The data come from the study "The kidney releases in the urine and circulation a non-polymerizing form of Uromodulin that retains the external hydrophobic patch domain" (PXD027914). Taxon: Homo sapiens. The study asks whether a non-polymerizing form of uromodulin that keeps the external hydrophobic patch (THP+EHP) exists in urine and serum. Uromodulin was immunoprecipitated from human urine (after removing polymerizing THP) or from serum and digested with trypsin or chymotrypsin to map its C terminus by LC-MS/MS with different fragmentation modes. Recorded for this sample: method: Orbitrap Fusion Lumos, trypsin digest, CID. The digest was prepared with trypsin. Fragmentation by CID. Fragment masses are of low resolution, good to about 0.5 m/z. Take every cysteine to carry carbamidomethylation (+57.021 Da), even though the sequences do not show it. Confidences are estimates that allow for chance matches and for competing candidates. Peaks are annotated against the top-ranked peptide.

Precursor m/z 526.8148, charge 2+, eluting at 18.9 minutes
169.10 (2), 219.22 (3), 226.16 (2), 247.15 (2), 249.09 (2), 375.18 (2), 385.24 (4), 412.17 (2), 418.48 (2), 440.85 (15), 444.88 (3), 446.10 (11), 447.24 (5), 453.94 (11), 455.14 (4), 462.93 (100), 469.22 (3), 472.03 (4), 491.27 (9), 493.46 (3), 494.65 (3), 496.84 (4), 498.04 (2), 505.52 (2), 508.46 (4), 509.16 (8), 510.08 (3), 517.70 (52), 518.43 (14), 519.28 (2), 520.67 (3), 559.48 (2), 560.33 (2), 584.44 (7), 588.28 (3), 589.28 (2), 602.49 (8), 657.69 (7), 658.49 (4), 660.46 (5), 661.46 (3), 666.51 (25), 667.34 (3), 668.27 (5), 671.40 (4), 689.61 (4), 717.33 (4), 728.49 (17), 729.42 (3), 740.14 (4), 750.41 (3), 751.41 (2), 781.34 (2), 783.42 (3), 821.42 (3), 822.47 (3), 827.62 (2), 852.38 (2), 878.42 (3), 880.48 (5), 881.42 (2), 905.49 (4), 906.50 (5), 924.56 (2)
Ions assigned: 226.16: b3; 453.94: y9-H2O^2; 462.93: y9^2; 517.70: parent-H2O^2; 584.44: y5; 671.40: y6; 728.49: y7; 729.42: y7 M+1; 750.41: b9; 827.62: y8; 878.42: b10; 906.50: y9-H2O; 924.56: y9
Peptide candidates:
1) GAPVGSPALKR [99%]
Mods: none
Explained intensity: 48%
Cleavages seen: 7 of 10
Protein: FRAS1-related extracellular matrix protein 2 (FREM2, Q5SZK8)
Location: 290-300
Taxon: Homo sapiens
Precursor neutral mass: 1051.615 Da